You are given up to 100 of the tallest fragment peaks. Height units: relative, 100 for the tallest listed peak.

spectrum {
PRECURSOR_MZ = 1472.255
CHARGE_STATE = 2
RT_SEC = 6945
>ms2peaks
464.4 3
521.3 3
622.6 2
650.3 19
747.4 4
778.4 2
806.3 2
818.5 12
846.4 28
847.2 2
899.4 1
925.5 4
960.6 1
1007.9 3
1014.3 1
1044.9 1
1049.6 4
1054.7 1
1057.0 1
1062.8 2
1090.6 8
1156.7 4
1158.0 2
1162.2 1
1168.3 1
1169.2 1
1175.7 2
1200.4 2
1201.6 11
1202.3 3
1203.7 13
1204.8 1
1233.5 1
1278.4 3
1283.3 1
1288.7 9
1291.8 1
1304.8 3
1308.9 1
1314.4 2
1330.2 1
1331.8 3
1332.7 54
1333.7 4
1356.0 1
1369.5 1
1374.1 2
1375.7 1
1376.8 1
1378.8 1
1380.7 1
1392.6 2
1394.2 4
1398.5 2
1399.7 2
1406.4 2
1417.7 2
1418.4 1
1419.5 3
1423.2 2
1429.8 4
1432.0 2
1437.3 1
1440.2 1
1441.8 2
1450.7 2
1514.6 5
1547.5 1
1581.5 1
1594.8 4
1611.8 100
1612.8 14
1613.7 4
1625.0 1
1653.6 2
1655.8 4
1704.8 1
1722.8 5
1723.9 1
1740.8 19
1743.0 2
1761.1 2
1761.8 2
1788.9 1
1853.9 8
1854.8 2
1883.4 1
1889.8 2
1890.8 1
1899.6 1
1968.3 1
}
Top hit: [+229.1629]-YAGEPVPFIEPPESFEFYAQQLR (prob. 99%)
Modifications: a TMT 6/10/11-plex tag on the N-terminus
Elemental formula: C137[13C]4H200N29[15N]O39
Explained intensity: 76%
Backbone bonds with an ion: 13 of 22
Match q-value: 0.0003
Taxon: Homo sapiens
Measured neutral mass: 2942.495 Da
Residues the ladder does not order: Y1-A2, P7-F8, P12-E13, E16-F17, Y18-R23
Explained peaks:
* 778.4 = y6
* 1201.6 = y9
* 1288.7 = y10
* 1514.6 = y12
* 1611.8 = y13
* 1740.8 = y14
* 1853.9 = y15
* 1049.6 = y17^2+
* 464.4 = b2
* 521.3 = b3
* 650.3 = b4
* 747.4 = b5
* 846.4 = b6
* 1090.6 = b8
* 1203.7 = b9
* 1332.7 = b10
* 1429.8 = b11
* 1655.8 = b13
* 1743.0 = b14
* 1889.8 = b15
* 1594.8 = y13-NH3
* 1722.8 = y14-H2O
* 818.5 = a6
* 1175.7 = a9
* 1304.8 = a10
* 1204.8 = b9 isotope
* 1333.7 = b10 isotope
* 1612.8 = y13 isotope
* 1854.8 = y15 isotope
* 1890.8 = b15 isotope

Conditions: The sample analysed here came from Homo sapiens. FFPE deparaffinisation, heat lysis, FASP trypsin digestion, TMT 11-plex labelling with pooled reference (131C), high-pH reversed-phase fractionation into 10 fractions, nanoLC on C18 50 cm, Orbitrap Fusion Lumos SPS-MS3. For digestion, trypsin was used. Spectra were recorded on Orbitrap Fusion Lumos using CID fragmentation. Expect fragment mass errors of up to 0.5 m/z.